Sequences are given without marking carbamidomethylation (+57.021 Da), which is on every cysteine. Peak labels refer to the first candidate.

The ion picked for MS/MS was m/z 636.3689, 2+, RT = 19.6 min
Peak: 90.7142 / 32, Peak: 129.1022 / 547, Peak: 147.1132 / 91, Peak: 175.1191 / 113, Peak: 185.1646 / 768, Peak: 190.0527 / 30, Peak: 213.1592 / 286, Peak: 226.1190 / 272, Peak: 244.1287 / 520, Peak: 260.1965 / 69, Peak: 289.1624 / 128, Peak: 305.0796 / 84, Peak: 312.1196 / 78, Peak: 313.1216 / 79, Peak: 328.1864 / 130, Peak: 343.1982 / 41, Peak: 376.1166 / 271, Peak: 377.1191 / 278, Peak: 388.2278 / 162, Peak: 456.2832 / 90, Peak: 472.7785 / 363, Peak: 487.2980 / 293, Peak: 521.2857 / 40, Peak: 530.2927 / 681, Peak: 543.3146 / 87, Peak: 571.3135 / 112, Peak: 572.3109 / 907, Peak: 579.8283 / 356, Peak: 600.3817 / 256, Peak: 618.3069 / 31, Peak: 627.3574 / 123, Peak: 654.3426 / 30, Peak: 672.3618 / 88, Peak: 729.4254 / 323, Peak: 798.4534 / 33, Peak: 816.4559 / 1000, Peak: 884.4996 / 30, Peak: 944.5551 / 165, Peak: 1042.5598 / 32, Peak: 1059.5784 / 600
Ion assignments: 175.1191 (y(1)), 185.1646 (a(2)), 213.1592 (b(2)), 244.1287 (internal DK), 289.1624 (y(2)), 328.1864 (b(3)), 343.1982 (internal VDK), 388.2278 (y(3)), 456.2832 (b(4)), 472.7785 (y(8)^2), 487.2980 (y(4)), 521.2857 (y(9)-H2O^2), 530.2927 (y(9)^2), 543.3146 (b(5)), 571.3135 (y(10)-NH3^2), 579.8283 (y(10)^2), 600.3817 (y(5)), 627.3574 (parent-H2O^2), 654.3426 (b(6)-H2O), 672.3618 (b(6)), 729.4254 (y(6)), 798.4534 (y(7)-H2O), 816.4559 (y(7)), 884.4996 (b(8)), 944.5551 (y(8)), 1042.5598 (y(9)-NH3), 1059.5784 (y(9))
Call: IVDKSEIVVNR
P(correct): 99%
Modifications: none; Chemical formula: C55H98N16O18; Monoisotopic mass: 1270.7245 Da; Matched intensity: 71%; Bond coverage: 10 of 10; From protein: Uncharacterized protein (PSYICH_LOCUS3231, A0A9P0CLP0); Position in protein: 40-50; Neutral mass: 1270.723 Da; Order not fixed by the main ion series: none

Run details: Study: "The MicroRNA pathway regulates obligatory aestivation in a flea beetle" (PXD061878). The biological source of the sample is Psylliodes chrysocephalus. The sample: material: whole body, adult females (pool of 4). The digesting enzyme was trypsin. Tandem mass spectra were obtained on Q Exactive by means of HCD fragmentation.